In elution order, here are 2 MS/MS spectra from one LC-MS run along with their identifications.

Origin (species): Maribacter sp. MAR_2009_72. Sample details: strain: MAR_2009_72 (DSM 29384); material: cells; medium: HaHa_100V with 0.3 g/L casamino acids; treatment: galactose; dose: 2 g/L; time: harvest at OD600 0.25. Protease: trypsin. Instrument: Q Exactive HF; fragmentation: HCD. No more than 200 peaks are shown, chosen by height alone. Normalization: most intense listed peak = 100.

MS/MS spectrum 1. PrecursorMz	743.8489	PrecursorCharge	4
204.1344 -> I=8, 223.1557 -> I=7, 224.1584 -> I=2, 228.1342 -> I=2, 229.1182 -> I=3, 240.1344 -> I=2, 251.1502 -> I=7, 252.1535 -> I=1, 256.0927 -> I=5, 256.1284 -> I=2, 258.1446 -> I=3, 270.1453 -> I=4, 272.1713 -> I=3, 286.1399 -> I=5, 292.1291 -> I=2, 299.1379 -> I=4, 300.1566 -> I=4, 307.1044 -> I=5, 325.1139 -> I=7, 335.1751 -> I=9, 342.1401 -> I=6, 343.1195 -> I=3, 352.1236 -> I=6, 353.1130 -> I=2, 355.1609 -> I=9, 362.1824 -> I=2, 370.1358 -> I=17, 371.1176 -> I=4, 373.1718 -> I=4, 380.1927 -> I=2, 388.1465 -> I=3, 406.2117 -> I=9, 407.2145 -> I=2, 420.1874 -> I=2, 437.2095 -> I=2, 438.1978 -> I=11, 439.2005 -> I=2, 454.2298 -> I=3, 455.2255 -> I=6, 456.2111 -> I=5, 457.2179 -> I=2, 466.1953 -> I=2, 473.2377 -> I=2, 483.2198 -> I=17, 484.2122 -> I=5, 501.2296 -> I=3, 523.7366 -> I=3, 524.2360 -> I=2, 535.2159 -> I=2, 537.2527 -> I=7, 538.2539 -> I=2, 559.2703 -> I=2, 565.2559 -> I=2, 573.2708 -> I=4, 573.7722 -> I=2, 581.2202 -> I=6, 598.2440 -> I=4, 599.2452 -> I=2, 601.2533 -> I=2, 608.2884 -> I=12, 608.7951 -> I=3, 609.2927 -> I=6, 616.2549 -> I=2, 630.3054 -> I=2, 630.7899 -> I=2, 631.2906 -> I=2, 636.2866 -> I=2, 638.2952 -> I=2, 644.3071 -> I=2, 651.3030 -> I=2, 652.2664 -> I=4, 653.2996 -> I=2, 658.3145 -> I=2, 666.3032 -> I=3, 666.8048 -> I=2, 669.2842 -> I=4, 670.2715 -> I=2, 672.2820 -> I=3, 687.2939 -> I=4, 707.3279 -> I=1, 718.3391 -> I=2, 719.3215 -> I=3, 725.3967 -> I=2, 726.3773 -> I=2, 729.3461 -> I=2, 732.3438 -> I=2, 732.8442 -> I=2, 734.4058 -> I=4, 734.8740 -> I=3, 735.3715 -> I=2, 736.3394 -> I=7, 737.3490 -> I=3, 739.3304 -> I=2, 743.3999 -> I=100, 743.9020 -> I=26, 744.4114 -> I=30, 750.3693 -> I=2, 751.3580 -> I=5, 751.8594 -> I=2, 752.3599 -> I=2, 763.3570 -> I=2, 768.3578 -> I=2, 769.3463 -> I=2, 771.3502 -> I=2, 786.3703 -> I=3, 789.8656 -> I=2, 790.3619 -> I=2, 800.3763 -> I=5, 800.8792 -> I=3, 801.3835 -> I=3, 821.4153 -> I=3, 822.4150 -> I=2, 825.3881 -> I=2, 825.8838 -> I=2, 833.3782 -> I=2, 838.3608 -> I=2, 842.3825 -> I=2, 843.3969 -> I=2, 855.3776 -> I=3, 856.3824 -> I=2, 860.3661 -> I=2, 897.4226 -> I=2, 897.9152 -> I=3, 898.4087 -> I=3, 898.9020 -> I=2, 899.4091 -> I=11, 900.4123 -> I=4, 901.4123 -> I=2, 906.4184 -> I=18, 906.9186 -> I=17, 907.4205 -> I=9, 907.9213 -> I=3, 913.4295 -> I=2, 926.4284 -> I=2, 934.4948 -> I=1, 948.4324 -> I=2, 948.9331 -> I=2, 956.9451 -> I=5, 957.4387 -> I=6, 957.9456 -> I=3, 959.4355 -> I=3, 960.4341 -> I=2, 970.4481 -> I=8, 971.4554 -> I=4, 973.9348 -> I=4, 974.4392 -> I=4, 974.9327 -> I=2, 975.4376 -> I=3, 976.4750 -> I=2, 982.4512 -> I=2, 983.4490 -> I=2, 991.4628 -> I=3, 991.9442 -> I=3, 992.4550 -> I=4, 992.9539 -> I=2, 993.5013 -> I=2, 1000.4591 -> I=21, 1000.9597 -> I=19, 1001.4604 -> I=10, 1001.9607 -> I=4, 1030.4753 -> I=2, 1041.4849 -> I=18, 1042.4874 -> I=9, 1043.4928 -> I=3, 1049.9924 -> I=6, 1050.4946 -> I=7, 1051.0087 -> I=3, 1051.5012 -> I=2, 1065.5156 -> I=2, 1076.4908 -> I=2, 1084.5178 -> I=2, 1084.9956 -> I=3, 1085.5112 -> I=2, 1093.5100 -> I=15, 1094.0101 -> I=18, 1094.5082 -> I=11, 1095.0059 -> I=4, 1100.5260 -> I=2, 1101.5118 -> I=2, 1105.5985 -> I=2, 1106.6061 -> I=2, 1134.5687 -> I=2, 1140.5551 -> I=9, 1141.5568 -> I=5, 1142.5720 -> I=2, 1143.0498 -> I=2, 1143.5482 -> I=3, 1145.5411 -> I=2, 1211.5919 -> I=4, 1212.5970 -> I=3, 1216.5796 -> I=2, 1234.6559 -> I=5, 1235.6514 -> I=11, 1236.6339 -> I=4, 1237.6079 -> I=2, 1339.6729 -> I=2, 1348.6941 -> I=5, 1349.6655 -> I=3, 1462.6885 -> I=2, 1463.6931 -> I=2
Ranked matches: {"EGSNIDAVSVSTPDHNHAVAAYQAMAMGK at M+1": "99%"}
Ion assignments: y2+ (204.1344), y3+ (335.1751), y4+ (406.2117), y5+ (537.2527), y6+ (608.2884), y8+ (899.4091), y9+ (970.4481), y10+ (1041.4849), y11+ (1140.5551), y12+ (1211.5919), y14+ (1462.6885), y15++ (800.3763), y17++ (906.4184), y18++ (956.9451), y18+++ (638.2952), y19++ (1000.4591), y20++ (1049.9924), y21++ (1093.5100), y21+++ (729.3461), y22++ (1143.0498), b4+ (388.1465), b5+ (501.2296), b6+ (616.2549), b7+ (687.2939), b8+ (786.3703), b19+++ (644.3071), y7-NH3+ (719.3215), y18-NH3++ (948.4324), y19-H2O++ (991.4628), y19-NH3++ (991.9442), y21-NH3++ (1084.9956), b3-H2O+ (256.0927), b4-H2O+ (370.1358), b4-NH3+ (371.1176), b5-H2O+ (483.2198), b6-H2O+ (598.2440), b7-H2O+ (669.2842), b7-NH3+ (670.2715), b8-H2O+ (768.3578), b9-H2O+ (855.3776), a5+ (473.2377), NI internal (228.1342), ID internal (229.1182), AVS-H2O internal (240.1344), AVS internal (258.1446), DAV internal (286.1399), YQ internal (292.1291), IDA internal (300.1566), DAVS internal (373.1718), PDHNHA internal (672.2820), y4+ isotope (407.2145), y5+ isotope (538.2539), b6-H2O+ isotope (599.2452), y6+ isotope (609.2927), y15++ isotope (800.8792), y15++ 2nd isotope (801.3835), b9-H2O+ isotope (856.3824), y8+ isotope (900.4123), y8+ 2nd isotope (901.4123), y17++ isotope (906.9186), y17++ 2nd isotope (907.4205), y17++ 3rd isotope (907.9213), y18-NH3++ isotope (948.9331), y18++ isotope (957.4387), y18++ 2nd isotope (957.9456), y9+ isotope (971.4554), y19++ isotope (1000.9597), y19++ 2nd isotope (1001.4604), y19++ 3rd isotope (1001.9607), y10+ isotope (1042.4874), y10+ 2nd isotope (1043.4928), y20++ isotope (1050.4946), y21++ isotope (1094.0101), y21++ 2nd isotope (1094.5082), y21++ 3rd isotope (1095.0059), y11+ isotope (1141.5568), y22++ isotope (1143.5482), y12+ isotope (1212.5970), y14+ isotope (1463.6931)

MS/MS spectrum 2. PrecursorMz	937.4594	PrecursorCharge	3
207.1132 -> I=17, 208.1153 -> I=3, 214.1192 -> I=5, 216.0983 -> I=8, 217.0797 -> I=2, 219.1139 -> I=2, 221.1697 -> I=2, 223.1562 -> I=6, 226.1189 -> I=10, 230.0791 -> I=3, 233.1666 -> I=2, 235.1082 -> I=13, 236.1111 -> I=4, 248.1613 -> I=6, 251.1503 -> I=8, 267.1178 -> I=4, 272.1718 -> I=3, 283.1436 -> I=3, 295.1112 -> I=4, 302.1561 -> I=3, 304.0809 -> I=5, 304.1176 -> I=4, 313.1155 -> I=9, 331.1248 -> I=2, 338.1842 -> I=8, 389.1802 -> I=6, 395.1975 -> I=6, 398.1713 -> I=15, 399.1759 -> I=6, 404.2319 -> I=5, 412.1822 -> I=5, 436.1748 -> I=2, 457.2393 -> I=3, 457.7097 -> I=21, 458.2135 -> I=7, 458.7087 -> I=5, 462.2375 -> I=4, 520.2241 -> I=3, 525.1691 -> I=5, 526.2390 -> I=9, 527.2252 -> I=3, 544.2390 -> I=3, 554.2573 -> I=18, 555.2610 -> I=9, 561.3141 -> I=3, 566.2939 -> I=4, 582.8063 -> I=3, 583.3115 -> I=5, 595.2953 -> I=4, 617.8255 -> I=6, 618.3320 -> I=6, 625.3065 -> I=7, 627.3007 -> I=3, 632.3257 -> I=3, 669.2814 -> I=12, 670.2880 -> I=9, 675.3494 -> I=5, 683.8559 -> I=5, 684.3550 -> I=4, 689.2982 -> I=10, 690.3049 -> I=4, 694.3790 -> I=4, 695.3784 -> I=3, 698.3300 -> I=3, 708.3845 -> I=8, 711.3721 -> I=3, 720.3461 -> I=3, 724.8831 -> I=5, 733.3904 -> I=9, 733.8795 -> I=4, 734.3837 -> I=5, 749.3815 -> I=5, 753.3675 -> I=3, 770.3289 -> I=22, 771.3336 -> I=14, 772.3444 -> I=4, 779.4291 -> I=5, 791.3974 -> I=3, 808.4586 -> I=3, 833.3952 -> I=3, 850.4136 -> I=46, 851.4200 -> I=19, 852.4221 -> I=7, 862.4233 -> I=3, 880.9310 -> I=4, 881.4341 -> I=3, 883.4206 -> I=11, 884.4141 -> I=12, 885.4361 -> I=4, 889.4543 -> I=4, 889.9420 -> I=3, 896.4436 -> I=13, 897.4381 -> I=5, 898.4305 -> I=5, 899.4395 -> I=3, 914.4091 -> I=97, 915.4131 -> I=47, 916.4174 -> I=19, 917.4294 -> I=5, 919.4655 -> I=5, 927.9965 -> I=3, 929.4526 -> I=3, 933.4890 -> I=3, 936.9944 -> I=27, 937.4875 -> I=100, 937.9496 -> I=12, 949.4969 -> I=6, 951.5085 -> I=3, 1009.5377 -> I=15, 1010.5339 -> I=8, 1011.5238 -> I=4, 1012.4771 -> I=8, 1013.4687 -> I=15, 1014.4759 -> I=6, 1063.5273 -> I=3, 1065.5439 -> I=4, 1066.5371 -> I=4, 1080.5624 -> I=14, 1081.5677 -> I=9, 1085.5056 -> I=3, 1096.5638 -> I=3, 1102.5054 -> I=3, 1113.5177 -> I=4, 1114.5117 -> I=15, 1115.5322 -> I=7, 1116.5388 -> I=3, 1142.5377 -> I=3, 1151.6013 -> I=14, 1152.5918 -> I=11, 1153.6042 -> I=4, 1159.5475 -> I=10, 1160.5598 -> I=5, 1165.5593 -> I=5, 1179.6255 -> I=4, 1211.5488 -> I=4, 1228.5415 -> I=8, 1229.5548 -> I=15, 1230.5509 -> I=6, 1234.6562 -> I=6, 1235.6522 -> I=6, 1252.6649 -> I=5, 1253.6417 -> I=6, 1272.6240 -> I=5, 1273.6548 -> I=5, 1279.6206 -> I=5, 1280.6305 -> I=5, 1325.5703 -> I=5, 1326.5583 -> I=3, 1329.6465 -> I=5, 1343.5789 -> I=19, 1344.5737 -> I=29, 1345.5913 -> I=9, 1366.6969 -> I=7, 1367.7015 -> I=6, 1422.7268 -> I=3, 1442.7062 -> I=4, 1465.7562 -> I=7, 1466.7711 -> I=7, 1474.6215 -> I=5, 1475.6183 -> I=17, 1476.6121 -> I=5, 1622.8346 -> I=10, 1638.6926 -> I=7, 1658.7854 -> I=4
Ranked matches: {"LGMPVNHFIAATNVNDTVPQYMM(ox)TK at M+2": "90%"}
Ion assignments: y2+ (248.1613), y3+ (395.1975), y4+ (526.2390), y5+ (689.2982), y7+ (914.4091), y7++ (457.7097), y8+ (1013.4687), y9+ (1114.5117), y10+ (1229.5548), y11+ (1343.5789), b3+ (302.1561), b7+ (749.3815), b8+ (896.4436), b9+ (1009.5377), b10+ (1080.5624), b11+ (1151.6013), b12+ (1252.6649), b13+ (1366.6969), b13++ (683.8559), b14+ (1465.7562), b14++ (733.3904), b17++ (898.4305), y4-CH4SO+ (462.2375), y5-CH4SO+ (625.3065), y7-CH4SO+ (850.4136), y10-CH4SO+ (1165.5593), y10-H2O+ (1211.5488), y11-H2O+ (1325.5703), b6-NH3+ (595.2953), b10-NH3+ (1063.5273), b12-H2O+ (1234.6562), b12-H2O++ (617.8255), b13-NH3++ (675.3494), b14-NH3++ (724.8831), b17-H2O++ (889.4543), b17-NH3++ (889.9420), VN internal (214.1192), TN internal (216.0983), DT internal (217.0797), PQ internal (226.1189), ND internal (230.0791), YM-CO internal (267.1178), YM internal (295.1112), NDT-H2O internal (313.1155), NDT internal (331.1248), PQY internal (389.1802), NHF internal (399.1759), PQYM internal (520.2241), PVNHFI internal (708.3845), y7++ isotope (458.2135), b12-H2O++ isotope (618.3320), b13++ isotope (684.3550), y5+ isotope (690.3049), y7-CH4SO+ isotope (851.4200), y7-CH4SO+ 2nd isotope (852.4221), y7+ isotope (915.4131), y7+ 2nd isotope (916.4174), b9+ isotope (1010.5339), y8+ isotope (1014.4759), b10+ isotope (1081.5677), y10+ isotope (1230.5509), b12-H2O+ isotope (1235.6522), y11+ isotope (1344.5737), b13+ isotope (1367.7015), b14+ isotope (1466.7711)